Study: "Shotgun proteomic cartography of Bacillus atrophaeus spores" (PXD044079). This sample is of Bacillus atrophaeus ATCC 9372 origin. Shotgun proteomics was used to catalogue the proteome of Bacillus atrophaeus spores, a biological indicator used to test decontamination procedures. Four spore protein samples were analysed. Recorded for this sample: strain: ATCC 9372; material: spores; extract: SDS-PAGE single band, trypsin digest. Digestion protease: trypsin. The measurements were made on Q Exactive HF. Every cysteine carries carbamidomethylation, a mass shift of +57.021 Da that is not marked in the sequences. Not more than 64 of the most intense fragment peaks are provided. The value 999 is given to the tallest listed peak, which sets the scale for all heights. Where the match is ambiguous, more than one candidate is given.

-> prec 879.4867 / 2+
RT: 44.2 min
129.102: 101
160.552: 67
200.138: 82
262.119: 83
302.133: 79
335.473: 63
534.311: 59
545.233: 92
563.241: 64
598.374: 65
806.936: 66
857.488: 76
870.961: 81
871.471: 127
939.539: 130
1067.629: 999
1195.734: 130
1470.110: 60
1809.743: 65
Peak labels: 857.488 (y7); 1067.629 (y9); 534.311 (y9++); 1195.734 (y10); 598.374 (y10++); 262.119 (b2); 563.241 (b5); 129.102 (y1-H2O); 545.233 (b5-H2O); 870.961 (parent-NH3++); 200.138 (int(AK)); 302.133 (int(TEA))
Match: FNTEAKPLNNVNIRK
Assignment confidence: good
Other possibilities: -
Mods: none | Chemical formula: C77H128N24O23 | Calculated monoisotopic mass: 1756.9584 Da | Precursor mass error: +0.2 ppm | Protein's organism: Bacillus atrophaeus | Neutral mass: 1756.959 Da | Order not shown by the fragments: F1-N2, T3-A5, P7-L8, N9-K15